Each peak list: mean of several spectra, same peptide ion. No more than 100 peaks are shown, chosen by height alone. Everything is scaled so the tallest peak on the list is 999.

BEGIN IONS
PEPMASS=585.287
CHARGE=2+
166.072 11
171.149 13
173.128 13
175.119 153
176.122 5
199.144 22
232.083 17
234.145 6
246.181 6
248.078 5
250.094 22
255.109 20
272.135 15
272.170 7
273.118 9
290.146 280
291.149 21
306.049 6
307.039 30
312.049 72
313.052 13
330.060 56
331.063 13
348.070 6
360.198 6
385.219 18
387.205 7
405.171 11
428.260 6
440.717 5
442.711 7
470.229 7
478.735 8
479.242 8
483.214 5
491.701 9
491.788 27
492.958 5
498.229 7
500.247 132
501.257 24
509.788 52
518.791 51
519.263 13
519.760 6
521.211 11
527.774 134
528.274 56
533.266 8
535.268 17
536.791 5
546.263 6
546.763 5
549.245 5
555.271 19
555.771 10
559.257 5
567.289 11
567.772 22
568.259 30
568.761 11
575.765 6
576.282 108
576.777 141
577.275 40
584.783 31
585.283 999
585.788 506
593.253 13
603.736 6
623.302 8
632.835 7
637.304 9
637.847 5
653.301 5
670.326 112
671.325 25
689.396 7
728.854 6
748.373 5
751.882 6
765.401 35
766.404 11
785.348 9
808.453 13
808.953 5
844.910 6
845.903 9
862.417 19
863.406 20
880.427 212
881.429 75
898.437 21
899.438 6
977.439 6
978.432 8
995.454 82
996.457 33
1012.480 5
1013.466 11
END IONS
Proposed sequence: DRLDHKDDR - 0.99
Chemical formula: C46H76N18O18; Calculated monoisotopic mass: 1168.5585 Da; Protein: UPF0716 protein FxsA (fxsA, P37147); Species: Escherichia coli; Residues whose order the peaks leave open: none
Peaks accounted for:
175.119 → y1
290.146 → y2
405.171 → y3
533.266 → y4
670.326 → y5
785.348 → y6
898.437 → y7
527.774 → y8^2
272.135 → b2
385.219 → b3
500.247 → b4
637.304 → b5
765.401 → b6
880.427 → b7
440.717 → b7^2
995.454 → b8
498.229 → b8^2
273.118 → y2-NH3
653.301 → y5-NH3
519.263 → y8-NH3^2
255.109 → b2-NH3
748.373 → b6-NH3
862.417 → b7-H2O
863.406 → b7-NH3
977.439 → b8-H2O
978.432 → b8-NH3
576.282 → prec-H2O^2
576.777 → prec-NH3^2
585.283 → prec^2
176.122 → y1+i
291.149 → y2+i
501.257 → b4+i
519.760 → y8-NH3^2+i
528.274 → y8^2+i
577.275 → prec-NH3^2+i
585.788 → prec^2+i
671.325 → y5+i
766.404 → b6+i
881.429 → b7+i
899.438 → y7+i
996.457 → b8+i

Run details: The sample analysed here came from Escherichia coli. The spectra were recorded with HCD fragmentation.